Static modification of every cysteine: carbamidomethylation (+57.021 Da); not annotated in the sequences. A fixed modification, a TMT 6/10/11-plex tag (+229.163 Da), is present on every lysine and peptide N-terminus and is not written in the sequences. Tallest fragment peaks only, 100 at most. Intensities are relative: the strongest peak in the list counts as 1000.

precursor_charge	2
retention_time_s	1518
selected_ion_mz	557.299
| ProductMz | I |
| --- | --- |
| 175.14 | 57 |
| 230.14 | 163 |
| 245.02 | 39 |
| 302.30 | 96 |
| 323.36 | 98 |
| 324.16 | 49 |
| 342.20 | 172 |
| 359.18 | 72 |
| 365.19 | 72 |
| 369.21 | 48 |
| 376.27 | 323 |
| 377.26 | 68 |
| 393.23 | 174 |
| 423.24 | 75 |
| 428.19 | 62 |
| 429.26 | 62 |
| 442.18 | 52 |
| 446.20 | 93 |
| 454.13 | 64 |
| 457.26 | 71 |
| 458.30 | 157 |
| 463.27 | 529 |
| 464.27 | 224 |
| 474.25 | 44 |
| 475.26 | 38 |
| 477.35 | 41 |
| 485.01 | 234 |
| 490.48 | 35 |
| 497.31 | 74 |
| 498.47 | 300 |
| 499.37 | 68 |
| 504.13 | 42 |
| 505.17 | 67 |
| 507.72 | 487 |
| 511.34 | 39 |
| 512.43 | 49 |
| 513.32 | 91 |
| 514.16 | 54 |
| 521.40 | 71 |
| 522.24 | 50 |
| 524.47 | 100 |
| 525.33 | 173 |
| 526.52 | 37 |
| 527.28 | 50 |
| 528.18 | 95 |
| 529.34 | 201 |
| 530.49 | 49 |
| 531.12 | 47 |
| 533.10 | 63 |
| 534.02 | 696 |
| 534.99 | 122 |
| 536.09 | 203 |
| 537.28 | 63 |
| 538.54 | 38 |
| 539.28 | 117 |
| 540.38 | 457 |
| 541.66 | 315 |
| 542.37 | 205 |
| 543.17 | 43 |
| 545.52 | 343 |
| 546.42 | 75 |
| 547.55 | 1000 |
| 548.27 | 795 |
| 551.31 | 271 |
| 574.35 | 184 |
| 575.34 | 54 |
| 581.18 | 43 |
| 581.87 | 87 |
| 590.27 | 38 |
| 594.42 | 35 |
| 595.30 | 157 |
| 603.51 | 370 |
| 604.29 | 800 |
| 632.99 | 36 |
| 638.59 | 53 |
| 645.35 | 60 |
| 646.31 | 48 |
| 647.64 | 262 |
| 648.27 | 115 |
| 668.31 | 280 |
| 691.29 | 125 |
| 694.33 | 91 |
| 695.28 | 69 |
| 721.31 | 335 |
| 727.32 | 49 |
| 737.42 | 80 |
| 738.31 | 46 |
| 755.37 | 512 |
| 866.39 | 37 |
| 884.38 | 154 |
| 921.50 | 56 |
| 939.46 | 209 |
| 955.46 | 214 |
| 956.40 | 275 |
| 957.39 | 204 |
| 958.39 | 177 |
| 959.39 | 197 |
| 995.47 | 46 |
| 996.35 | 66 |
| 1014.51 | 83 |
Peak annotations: 175.14 (y1 +R), 359.18 (y3 +PS), 446.20 (y4 +S), 574.35 (y5 +Q), 721.31 (y6 +F), 393.23 (b1 +Y), 540.38 (b2 +F), 668.31 (b3 +Q), 755.37 (b4 +S), 939.46 (b6 +PS), 342.20 (y3-NH3), 428.19 (y4-H2O), 429.26 (y4-NH3), 737.42 (b4-H2O), 921.50 (b6-H2O), 365.19 (a1), 548.27 (precursor-H2O^2), 575.34 (y5 iso1)
Proposed peptide: YFQSPSR
Assignment confidence: 0.90
Could also be: none
PTMs: only the fixed ones; Calculated mass: 1112.5817 Da; Intensity explained: 24%; Bonds covered: 5 of 6; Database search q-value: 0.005; Protein: Serine/arginine-rich splicing factor 7 (SRSF7, Q16629); Protein positions: 189-195; Neutral mass: 1112.583 Da; Residues the ladder does not order: P5-S6

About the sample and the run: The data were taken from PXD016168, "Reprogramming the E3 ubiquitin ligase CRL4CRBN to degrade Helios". The sample analysed here came from Homo sapiens. Experimental condition: run type: fraction series; strain: Jurkat; material: cells; health: T-cell acute lymphoblastic leukemia cell line; time: 4 hours; tmt channels: vehicle (DMSO) x3, ALV1 1 µM, ALV2 1 µM; fraction: 2. Proteolytic enzyme: trypsin. Which instrument and fragmentation? Orbitrap Fusion Lumos and CID. The fragment scans are low resolution (about ±0.5 m/z).